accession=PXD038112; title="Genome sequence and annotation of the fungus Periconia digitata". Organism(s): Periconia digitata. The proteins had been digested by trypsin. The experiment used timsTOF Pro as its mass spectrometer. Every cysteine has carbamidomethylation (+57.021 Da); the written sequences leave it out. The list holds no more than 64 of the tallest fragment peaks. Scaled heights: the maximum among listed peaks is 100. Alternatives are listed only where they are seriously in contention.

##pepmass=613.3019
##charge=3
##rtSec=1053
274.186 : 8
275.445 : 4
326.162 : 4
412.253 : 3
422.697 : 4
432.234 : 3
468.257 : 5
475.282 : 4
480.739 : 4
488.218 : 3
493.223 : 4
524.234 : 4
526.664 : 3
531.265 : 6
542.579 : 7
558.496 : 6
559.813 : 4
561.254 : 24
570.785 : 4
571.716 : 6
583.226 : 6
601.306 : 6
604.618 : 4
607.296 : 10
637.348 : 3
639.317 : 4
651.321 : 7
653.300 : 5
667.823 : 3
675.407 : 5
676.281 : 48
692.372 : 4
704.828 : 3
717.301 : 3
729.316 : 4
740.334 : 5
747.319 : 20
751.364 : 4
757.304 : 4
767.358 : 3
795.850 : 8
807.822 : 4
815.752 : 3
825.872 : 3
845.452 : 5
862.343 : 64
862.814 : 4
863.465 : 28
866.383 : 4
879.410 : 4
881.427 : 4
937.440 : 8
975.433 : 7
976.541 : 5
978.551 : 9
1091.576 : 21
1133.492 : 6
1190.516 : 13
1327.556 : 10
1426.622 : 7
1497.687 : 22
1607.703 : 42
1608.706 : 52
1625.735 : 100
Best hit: LVQAVHGGTLDADGDDVR, 99%
Elemental formula: C76H124N24O29
Mass error: -6.9 ppm
Cleavages seen: 13 of 17
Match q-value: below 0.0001
Order not fixed by the main ion series: L1-V2, G8-T9, V17-R18
Fragment ions: 274.186 = y2+, 412.253 = b4+, 432.234 = b9++, 488.218 = y9++, 542.579 = y16+++, 561.254 = y5+, 607.296 = prec-H2O+++, 639.317 = b13++, 667.823 = b14++, 676.281 = y6+, 704.828 = y14-H2O++, 729.316 = y7-H2O+, 740.334 = y15-H2O++, 747.319 = y7+, 845.452 = b9-H2O+, 862.343 = y8+, 863.465 = b9+, 975.433 = y9+, 976.541 = b10+, 1091.576 = b11+, 1133.492 = y11+, 1190.516 = y12+, 1327.556 = y13+, 1426.622 = y14+, 1497.687 = y15+, 1607.703 = y16-H2O+, 1608.706 = y16-NH3+, 1625.735 = y16+